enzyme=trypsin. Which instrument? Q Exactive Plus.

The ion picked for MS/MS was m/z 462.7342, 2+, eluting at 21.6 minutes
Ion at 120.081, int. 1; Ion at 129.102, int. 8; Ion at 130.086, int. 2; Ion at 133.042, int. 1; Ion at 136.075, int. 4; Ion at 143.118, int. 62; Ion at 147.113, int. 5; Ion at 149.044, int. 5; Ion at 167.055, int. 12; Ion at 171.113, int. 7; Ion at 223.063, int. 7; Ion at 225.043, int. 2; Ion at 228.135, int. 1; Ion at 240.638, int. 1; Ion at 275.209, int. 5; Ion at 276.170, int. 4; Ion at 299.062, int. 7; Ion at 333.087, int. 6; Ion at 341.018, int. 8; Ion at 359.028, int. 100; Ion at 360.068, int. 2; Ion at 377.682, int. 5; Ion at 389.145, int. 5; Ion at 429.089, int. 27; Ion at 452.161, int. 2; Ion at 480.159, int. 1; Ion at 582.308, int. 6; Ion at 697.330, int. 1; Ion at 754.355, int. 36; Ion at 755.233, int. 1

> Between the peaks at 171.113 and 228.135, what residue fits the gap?
The spacing comes out at 57.022. That corresponds to glycine (G), residue mass 57.021.

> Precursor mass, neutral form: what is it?
A neutral mass of 923.454 Da follows from (m/z − 1.00728) × 2.

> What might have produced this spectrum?
1) GIGDC(cam)FKK, 98%

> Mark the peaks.
* 120.081 = imm(F)
* 129.102 = y1-H2O
* 130.086 = y1-NH3
* 133.042 = imm(C(cam))
* 143.118 = a2
* 147.113 = y1
* 171.113 = b2
* 228.135 = b3
* 275.209 = y2
* 333.087 = internal-GDC(cam)
* 377.682 = y6²⁺
* 480.159 = internal-GDC(cam)F
* 582.308 = y4
* 697.330 = y5
* 754.355 = y6